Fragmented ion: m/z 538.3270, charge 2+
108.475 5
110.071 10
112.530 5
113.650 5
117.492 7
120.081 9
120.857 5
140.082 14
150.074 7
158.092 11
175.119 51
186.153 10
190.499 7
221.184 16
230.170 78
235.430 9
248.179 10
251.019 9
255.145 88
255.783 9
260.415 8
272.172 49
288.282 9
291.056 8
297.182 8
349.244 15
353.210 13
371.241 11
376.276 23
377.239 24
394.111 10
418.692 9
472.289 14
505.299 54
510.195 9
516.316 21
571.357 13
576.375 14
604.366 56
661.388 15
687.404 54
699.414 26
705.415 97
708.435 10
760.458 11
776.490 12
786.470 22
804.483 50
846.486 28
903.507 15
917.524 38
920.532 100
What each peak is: y1 (175.12); y2 (272.17); y3 (371.24); y4 (472.29); y5 (571.36); y6 (699.41); b1 (377.24); b2 (505.30); b3 (604.37); b4 (705.42); b5 (804.48); y1-NH3 (158.09); y2-NH3 (255.15); b4-H2O (687.40); b5-H2O (786.47); a1 (349.24); a3 (576.38); a5 (776.49); immonium F (120.08); whole tag (230.17)
Assignment: [+229.1629]-FQVTVPR (firm)
Modified residues: a TMT 6/10/11-plex tag on the N-terminus; Error: +0.5 ppm; Protein's organism: Canis lupus; Measured neutral mass: 1074.639 Da

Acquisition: Organism: Canis lupus familiaris. Sample conditions: strain: MDCK-II. The digestion used trypsin. The instrument was Orbitrap Fusion Lumos.